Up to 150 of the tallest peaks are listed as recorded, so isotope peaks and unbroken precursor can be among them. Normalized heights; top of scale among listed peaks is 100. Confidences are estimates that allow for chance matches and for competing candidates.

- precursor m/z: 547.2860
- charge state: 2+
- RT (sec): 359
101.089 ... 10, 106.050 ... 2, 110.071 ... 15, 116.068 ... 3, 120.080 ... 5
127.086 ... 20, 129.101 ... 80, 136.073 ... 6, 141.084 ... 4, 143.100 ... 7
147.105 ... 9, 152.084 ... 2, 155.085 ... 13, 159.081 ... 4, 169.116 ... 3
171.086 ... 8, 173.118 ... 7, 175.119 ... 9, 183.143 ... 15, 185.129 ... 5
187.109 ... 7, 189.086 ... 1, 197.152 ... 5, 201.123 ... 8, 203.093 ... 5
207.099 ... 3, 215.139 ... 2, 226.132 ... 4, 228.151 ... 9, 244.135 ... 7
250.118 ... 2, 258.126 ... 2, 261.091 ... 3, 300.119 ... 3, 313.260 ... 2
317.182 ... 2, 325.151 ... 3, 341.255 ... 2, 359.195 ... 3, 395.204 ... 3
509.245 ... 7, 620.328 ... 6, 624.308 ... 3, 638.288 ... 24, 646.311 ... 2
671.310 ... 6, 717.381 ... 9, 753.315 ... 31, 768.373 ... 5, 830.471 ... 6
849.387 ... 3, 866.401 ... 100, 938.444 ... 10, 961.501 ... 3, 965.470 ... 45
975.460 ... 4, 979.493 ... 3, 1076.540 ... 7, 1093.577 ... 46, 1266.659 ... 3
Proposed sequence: KVLDENYGR
ID confidence: confident, 99%
Calculated monoisotopic mass: 1092.5564 Da; Precursor mass error: +1.0 ppm; Explained intensity: 37%; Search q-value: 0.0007; Precursor neutral mass: 1092.557 Da; Residues whose order the peaks leave open: Y7-G8
Interpreted peaks: Y immonium = 136.07, y1 = 175.12, a3 = 313.26, b3 = 341.26, y3 = 395.20, y4 = 509.25, y5 = 638.29, y6 = 753.32, y7 = 866.40, y8 = 965.47

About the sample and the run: Enzyme: trypsin.